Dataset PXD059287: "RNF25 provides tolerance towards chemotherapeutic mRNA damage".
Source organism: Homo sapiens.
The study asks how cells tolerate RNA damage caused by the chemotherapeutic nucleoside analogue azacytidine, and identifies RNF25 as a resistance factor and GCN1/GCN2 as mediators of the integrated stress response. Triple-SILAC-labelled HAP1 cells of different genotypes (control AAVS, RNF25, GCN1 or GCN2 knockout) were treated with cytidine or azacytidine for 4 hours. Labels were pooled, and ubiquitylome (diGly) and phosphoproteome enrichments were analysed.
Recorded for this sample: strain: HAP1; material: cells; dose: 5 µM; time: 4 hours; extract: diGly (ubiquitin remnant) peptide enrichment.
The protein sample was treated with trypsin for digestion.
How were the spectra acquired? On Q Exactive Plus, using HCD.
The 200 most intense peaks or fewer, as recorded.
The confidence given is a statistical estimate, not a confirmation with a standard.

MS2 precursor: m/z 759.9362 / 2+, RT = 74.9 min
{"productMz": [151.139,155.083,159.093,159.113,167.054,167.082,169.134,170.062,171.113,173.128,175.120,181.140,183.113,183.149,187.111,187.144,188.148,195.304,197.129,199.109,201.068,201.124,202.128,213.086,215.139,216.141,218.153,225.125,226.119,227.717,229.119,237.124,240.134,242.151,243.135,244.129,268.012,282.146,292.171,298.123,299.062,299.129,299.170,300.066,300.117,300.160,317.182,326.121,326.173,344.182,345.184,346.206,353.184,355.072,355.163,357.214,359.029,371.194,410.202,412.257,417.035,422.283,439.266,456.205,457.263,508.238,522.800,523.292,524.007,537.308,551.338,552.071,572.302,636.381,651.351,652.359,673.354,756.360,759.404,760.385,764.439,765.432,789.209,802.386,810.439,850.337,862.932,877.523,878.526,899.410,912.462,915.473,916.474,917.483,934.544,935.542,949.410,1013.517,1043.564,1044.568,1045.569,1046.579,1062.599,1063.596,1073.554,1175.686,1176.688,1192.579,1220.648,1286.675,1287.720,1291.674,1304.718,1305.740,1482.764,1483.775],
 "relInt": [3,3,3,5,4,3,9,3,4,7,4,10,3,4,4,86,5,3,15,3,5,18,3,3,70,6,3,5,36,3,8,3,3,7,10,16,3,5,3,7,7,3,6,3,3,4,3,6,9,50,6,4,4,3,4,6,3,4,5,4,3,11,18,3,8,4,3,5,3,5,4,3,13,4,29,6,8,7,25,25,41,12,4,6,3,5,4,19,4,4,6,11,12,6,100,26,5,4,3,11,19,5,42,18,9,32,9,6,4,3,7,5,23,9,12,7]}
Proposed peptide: TLELQGLINDLQR(+6)
Match confidence: 0.99
Modified residues: a heavy SILAC label on R13 | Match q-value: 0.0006 | From protein: Desmoplakin (DSP, P15924) | Protein positions: 1763-1775 | Protein's organism: Homo sapiens
Ion assignments:
171.113	GL internal
181.140	y(1)
187.144	a(2)
188.148	a(2) M+1
197.129	b(2)-H2O
201.124	DL-CO internal
202.128	DL-CO internal M+1
215.139	b(2)
216.141	b(2) M+1
225.125	LE-H2O internal
229.119	DL internal
242.151	LQ internal
243.135	LE internal
292.171	y(2)-NH3
299.170	LQG internal
326.173	b(3)-H2O
344.182	b(3)
345.184	b(3) M+1
353.184	ELQ-H2O internal
371.194	ELQ internal
412.257	LQGL internal
422.283	y(3)
439.266	y(7)^2
457.263	b(4)
522.800	y(9)-H2O^2
523.292	y(9)-NH3^2
537.308	y(4)
651.351	y(5)
652.359	y(5) M+1
764.439	y(6)
877.523	y(7)
878.526	y(7) M+1
934.544	y(8)
935.542	y(8) M+1
1045.569	y(9)-NH3
1046.579	y(9)-NH3 M+1
1062.599	y(9)
1063.596	y(9) M+1
1175.686	y(10)
1176.688	y(10) M+1
1304.718	y(11)